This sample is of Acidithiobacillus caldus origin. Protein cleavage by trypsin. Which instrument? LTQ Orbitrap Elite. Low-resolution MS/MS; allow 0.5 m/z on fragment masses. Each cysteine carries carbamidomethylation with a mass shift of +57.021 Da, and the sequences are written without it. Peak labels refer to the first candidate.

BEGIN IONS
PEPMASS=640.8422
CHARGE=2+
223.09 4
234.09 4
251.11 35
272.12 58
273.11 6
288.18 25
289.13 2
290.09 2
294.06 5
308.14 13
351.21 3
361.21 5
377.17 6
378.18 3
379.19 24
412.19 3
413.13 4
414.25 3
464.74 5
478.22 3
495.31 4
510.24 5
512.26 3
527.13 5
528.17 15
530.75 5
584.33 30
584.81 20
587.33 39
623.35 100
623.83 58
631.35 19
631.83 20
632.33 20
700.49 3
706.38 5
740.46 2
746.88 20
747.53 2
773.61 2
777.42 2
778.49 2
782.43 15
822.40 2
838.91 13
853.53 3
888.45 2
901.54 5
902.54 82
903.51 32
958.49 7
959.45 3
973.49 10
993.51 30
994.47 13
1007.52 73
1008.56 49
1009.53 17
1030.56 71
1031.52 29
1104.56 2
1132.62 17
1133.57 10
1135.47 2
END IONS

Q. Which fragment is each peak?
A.
| m/z | ion |
|---|---|
| 288.18 | y2 +LR |
| 902.54 | y8 |
| 973.49 | y9 +A |
| 1030.56 | y10 +G |
| 584.33 | y11++ +H |
| 251.11 | b2 +LH |
| 308.14 | b3 +G |
| 379.19 | b4 +A |
| 777.42 | b8 |
| 993.51 | b10 +TD |
| 234.09 | b2-NH3 |
| 361.21 | b4-H2O |
| 223.09 | a2 |
| 351.21 | a4 |
| 631.83 | precursor-H2O++ |
| 903.51 | y8 isotope |
| 994.47 | b10 isotope |
| 1031.52 | y10 isotope |

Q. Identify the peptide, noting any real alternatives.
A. LHGAPVMATDLR - 0.99

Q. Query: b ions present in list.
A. b2, b3, b4, b8 and b10.

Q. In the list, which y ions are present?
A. y2, y8, y9, y10 and y11.

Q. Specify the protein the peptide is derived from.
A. UDP-N-acetylglucosamine 1-carboxyvinyltransferase (murA, A0A1E7YMI6), residues 360 to 371; the same sequence is also encoded elsewhere (other genes: 1).